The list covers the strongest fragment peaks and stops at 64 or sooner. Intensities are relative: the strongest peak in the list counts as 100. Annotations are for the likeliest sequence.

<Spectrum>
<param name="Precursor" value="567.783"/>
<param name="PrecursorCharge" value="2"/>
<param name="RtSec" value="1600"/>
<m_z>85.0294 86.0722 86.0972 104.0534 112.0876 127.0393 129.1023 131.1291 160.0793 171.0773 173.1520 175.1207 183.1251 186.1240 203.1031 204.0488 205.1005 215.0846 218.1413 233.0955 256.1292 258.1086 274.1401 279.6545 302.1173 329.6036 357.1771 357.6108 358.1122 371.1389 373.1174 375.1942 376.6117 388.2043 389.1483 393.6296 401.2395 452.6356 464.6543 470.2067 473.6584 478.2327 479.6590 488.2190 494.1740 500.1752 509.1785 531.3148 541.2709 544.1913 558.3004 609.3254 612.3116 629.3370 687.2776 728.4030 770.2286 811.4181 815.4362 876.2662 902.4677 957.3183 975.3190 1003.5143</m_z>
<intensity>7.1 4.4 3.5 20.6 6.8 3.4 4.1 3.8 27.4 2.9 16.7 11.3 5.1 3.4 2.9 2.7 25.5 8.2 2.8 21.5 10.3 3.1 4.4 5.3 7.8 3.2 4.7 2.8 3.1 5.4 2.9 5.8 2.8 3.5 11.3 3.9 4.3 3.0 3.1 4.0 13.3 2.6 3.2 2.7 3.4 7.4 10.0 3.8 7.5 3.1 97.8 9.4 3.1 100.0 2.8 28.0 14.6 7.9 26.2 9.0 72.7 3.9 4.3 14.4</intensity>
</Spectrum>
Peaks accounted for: {"175.1207": "y1 +R", "558.3004": "y5", "279.6545": "y5^2", "629.3370": "y6 +A", "728.4030": "y7 +V", "815.4362": "y8 +S", "902.4677": "y9 +S", "1003.5143": "y10 +T", "233.0955": "b2 +MT", "541.2709": "y5-NH3", "612.3116": "y6-NH3", "215.0846": "b2-H2O", "302.1173": "b3-H2O", "389.1483": "b4-H2O", "488.2190": "b5-H2O", "205.1005": "a2", "256.1292": "internal PAS", "274.1401": "internal SSV", "104.0534": "imm M", "112.0876": "imm R-NH3"}
Candidates, best first:
* MTSSVAPASQR: 99%
Chemical formula: C45H79N15O17S
Monoisotopic mass: 1133.5499 Da
Share of listed intensity explained: 66%
Protein: Melanin-concentrating hormone receptor 1 (MCHR1, Q99705)
Position in protein: 235-245
Taxon: Homo sapiens
Order taken from the database: P7-Q10

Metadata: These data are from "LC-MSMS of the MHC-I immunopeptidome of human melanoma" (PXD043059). The material is from Homo sapiens. The sample: extract: MHC class I immunoprecipitated peptides. Proteolytic digestion was not part of the sample preparation. The spectra were recorded on orbitrap.